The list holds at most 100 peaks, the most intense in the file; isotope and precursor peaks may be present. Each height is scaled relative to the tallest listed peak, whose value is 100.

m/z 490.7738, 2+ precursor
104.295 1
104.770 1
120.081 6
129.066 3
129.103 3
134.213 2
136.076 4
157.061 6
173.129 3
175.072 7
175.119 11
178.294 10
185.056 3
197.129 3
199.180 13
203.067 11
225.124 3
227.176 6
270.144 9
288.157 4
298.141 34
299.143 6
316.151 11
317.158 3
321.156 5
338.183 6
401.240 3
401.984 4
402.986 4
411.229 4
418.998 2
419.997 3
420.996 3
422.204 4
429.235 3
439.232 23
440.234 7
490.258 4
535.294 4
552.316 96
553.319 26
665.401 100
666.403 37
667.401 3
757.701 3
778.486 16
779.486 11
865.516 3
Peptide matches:
#1 N[Deamidated]SIILTYR 0.99
Modified residues: deamidation on N1 | Calculated mass: 979.5338 Da | Share of listed intensity explained: 86% | Neutral mass: 979.533 Da | Order not shown by the fragments: none
What each peak is: 175.119 is y1 | 338.183 is y2 | 439.232 is y3 | 552.316 is y4 | 665.401 is y5 | 778.486 is y6 | 865.516 is y7 | 203.067 is b2 | 316.151 is b3 | 429.235 is b4 | 321.156 is y2-NH3 | 422.204 is y3-NH3 | 535.294 is y4-NH3 | 185.056 is b2-H2O | 298.141 is b3-H2O | 411.229 is b4-H2O | 175.072 is a2 | 288.157 is a3 | 401.240 is a4 | 199.180 is II-CO internal | 227.176 is II internal | 136.076 is imm Y | 299.143 is b3-H2O 13C | 440.234 is y3 13C | 553.319 is y4 13C | 666.403 is y5 13C | 667.401 is y5 13C2 | 779.486 is y6 13C

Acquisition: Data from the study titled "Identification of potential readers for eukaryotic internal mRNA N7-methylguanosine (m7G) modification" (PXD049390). Sample origin: Homo sapiens. Conditions of this sample: strain: HepG2; material: cell lysate; extract: biotinylated RNA probe streptavidin pull-down; fraction: gel band 03. Digestion of the proteins employed trypsin. Spectra were acquired on Orbitrap Fusion Lumos.